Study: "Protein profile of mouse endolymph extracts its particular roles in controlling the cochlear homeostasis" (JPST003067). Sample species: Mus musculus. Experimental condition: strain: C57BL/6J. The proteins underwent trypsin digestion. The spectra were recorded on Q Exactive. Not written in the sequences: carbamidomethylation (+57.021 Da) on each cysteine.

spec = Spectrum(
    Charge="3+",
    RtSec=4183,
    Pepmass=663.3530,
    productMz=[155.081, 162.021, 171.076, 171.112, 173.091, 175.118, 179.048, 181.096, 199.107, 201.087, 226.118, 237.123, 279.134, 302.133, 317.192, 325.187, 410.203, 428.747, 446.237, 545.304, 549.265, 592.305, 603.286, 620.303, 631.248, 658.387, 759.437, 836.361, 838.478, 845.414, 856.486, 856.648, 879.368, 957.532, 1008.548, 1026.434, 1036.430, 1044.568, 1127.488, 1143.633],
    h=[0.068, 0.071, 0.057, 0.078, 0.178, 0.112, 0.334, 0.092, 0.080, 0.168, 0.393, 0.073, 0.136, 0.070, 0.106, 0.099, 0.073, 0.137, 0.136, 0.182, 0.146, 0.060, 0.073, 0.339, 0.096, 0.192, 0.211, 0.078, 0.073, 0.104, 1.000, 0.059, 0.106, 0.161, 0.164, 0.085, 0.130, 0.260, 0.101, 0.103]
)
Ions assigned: 175.12 = y1 +R, 317.19 = y3 +AA, 446.24 = y4 +E, 545.30 = y5 +V, 658.39 = y6 +L, 759.44 = y7 +T, 856.49 = y8 +P, 428.75 = y8(2+), 957.53 = y9 +T, 1044.57 = y10 +S, 1143.63 = y11 +V, 549.27 = b4, 620.30 = b5 +A, 845.41 = b7 +PQ, 838.48 = y8-H2O, 237.12 = a2, 592.31 = a5, 171.11 = internal TP-CO, 173.09 = internal EA-CO, 181.10 = internal TP-H2O, 199.11 = internal TP, 201.09 = internal EA, 226.12 = internal PQ, 325.19 = internal K[+27.9949]AP
Best match: YTQK[+27.9949]APQVSTPTLVEAAR, highly likely
PTMs: formylation on K4 | Chemical formula: C87H142N24O29 | Protein match: Albumin (Alb, P07724) | Residues: 435-452 | Organism: Mus musculus | Precursor neutral mass: 1987.037 Da | Residues the ladder does not order: Y1-K4, P6-Q7